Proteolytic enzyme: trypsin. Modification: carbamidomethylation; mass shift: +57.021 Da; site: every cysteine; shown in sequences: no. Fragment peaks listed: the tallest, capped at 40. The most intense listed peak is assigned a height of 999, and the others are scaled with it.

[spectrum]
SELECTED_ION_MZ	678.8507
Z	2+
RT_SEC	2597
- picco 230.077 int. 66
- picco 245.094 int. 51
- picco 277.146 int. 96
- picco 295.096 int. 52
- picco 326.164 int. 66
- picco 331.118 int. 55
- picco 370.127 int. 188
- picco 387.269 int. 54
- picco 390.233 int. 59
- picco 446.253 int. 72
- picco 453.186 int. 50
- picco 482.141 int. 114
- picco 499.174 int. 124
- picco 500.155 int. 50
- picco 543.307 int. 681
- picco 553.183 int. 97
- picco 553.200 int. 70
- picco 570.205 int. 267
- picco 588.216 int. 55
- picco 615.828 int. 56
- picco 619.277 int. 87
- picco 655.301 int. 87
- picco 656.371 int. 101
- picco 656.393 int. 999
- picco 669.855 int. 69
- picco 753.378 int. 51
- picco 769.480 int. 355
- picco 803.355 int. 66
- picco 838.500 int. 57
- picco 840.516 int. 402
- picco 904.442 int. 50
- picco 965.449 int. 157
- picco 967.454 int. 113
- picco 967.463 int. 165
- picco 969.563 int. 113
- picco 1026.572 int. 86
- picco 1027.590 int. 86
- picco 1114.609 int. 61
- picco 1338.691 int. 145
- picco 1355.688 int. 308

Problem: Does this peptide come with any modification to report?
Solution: No reportable modification.

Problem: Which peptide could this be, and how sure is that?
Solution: ENSGEAILPDIAK (99%)

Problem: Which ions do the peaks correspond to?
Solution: 331.118: b3 | 370.127: b4-H2O | 446.253: y4 | 499.174: b5-H2O | 500.155: b5-NH3 | 543.307: y5 | 570.205: b6-H2O | 588.216: b6 | 656.393: y6 | 669.855: p-H2O++ | 769.480: y7 | 840.516: y8 | 969.563: y9 | 1026.572: y10

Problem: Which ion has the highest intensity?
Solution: m/z 656.393 is identified as y6, representing the last 6 residues (LPDIAK), charge 1+.

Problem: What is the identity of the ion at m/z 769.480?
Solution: The peak at m/z 769.480 is assigned to y7, which represents the last 7 residues (ILPDIAK), charge 1+.

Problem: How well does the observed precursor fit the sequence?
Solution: The computed m/z is 678.8539; the error is therefore -4.7 ppm.